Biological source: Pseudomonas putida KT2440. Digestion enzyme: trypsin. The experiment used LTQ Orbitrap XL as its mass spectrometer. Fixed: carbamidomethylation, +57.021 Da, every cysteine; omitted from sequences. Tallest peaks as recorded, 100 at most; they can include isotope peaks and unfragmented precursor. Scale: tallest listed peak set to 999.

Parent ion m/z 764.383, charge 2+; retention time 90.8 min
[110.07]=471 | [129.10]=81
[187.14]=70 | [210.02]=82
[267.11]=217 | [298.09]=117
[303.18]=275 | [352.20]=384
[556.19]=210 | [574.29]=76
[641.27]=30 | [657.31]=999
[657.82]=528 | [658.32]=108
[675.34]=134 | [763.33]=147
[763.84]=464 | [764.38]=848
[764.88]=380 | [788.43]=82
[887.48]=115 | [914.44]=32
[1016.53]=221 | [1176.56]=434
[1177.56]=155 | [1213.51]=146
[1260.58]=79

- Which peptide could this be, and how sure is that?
  TIHCEVLTGVDGAR, probability 0.99

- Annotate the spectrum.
  657.31,y12^2
764.38,precursor^2
657.82,y12^2 M+1
110.07,imm H
1176.56,y11
352.20,b3
764.88,precursor^2 M+1
303.18,y3
1016.53,y10
1177.56,y11 M+1
675.34,y7
298.09,int. HC
887.48,y9
658.32,y12^2 M+2
788.43,y8
574.29,y6
187.14,a2
641.27,b5

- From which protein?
  3-hydroxyisobutyryl-CoA hydrolase (PP_1412, Q88N06), residues 2 to 15.

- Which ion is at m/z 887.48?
  m/z 887.48: y9, the last 9 residues (VLTGVDGAR), charge 1+.